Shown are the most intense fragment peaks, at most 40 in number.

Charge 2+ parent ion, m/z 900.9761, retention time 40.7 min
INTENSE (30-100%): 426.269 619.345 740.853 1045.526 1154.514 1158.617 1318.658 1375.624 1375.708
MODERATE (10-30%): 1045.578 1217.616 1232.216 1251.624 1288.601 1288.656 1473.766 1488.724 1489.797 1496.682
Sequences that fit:
  AAGLLGC(+57.02)IGGFYLAYVR	90%
Modified residues: carbamidomethylation on C7 | Monoisotopic mass: 1799.9393 Da | Mass error: -0.9 ppm | Share of listed intensity explained: 45% | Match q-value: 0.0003
Peak identities: 1375.708 = y12 | 426.269 = b5 | 1045.526 = y9 | 1158.617 = y10 | 1318.658 = y11

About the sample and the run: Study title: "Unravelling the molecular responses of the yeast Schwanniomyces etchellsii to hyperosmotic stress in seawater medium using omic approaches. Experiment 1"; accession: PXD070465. The sample: organism: Schwanniomyces etchellsii; strain: CECT 11406; material: yeast cells. Cleaved with trypsin. MS instrument: TripleTOF 6600+.